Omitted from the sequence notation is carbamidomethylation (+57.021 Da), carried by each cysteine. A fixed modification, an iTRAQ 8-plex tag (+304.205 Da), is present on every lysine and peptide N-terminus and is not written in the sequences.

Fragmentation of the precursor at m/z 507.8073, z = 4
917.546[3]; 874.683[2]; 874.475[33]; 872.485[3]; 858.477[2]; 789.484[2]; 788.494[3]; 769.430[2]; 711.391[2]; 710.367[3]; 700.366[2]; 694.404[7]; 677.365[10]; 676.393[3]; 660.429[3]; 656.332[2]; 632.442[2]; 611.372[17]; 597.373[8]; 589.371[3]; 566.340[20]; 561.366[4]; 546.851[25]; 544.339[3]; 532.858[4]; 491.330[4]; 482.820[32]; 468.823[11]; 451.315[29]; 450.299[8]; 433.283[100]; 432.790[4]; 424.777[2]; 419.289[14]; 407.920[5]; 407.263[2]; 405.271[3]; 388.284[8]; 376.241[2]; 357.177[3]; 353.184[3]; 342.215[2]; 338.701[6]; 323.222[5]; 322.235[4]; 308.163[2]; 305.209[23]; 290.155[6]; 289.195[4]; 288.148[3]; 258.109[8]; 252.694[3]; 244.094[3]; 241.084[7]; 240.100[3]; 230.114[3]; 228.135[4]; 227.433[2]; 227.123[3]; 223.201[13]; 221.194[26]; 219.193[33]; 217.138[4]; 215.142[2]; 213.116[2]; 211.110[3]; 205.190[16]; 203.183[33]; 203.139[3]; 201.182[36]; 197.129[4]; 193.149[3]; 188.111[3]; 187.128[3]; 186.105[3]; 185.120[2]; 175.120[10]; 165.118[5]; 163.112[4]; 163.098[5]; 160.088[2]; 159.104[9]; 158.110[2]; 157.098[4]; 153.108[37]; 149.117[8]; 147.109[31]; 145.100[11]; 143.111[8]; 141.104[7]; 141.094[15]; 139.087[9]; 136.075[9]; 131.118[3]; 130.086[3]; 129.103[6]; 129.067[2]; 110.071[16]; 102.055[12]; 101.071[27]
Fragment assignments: [(101.071, "imm Q"), (102.055, "imm E"), (305.209, "cleaved tag"), (338.701, "y3-H2O²⁺"), (357.177, "int. VQE"), (405.271, "a1"), (424.777, "b2-NH3²⁺"), (433.283, "b2²⁺"), (451.315, "y1"), (482.820, "b3²⁺"), (546.851, "b4²⁺"), (566.340, "y2"), (611.372, "b5²⁺"), (660.429, "int. KVQ"), (676.393, "y3-H2O"), (677.365, "y3-NH3"), (694.404, "y3"), (789.484, "y4-H2O")]
First choice: QKVQELQDK
Confidence: secure
Alternative assignments: none
Calculated monoisotopic mass: 2027.2143 Da
Precursor mass error: -7.0 ppm
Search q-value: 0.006
Residues whose order the peaks leave open: Q1-K2

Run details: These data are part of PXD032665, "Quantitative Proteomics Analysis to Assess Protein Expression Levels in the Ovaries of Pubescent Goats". The specimen is from Capra hircus. The sample: strain: Anhui white goat; material: ovary; itraq mix: prepubertal and pubertal ovaries. Protease for the digest: trypsin. MS/MS acquired on Q Exactive HF.